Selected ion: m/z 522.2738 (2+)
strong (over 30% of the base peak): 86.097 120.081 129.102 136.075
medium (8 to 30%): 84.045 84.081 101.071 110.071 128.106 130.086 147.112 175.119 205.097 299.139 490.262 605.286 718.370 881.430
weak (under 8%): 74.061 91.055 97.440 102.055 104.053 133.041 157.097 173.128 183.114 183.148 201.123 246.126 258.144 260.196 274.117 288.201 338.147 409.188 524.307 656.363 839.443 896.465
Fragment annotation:
147.11	y_1 +K
260.20	y_2 +L
524.31	y_4 +TY
839.44	y_7 +SLD
896.47	y_8 +G
205.10	b_2 +FG
129.10	y_1-H2O
130.09	y_1-NH3
274.12	b_3-H2O
173.13	internal SL-CO
183.11	internal SL-H2O
201.12	internal SL
258.14	internal GSL
74.06	imm(T)
84.08	imm(K-NH3)
86.10	imm(L/I)
120.08	imm(F)
136.08	imm(Y)
Plausible peptides:
1. FGSLDTYLK, 0.98
Monoisotopic mass: 1042.5335 Da | Intensity explained: 64% | Bond coverage: 5 of 8 | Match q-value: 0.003 | From protein: Tyrosine-protein kinase JAK2 (Jak2, Q62120) | Location: 631-639 | Protein's organism: Mus musculus

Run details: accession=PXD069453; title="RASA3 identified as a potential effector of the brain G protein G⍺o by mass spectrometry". Species sampled: Mus musculus. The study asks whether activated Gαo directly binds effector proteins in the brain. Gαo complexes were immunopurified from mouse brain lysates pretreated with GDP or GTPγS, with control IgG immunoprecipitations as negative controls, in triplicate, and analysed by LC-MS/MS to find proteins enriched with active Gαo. Sample details: material: whole brain lysate immunoprecipitate; treatment: anti-Gαo IP, GDP; dose: 100 µM nucleotide; extract: gel plug in-gel tryptic digest. Proteins were proteolysed with trypsin. The experiment used Q Exactive Plus as its mass spectrometer.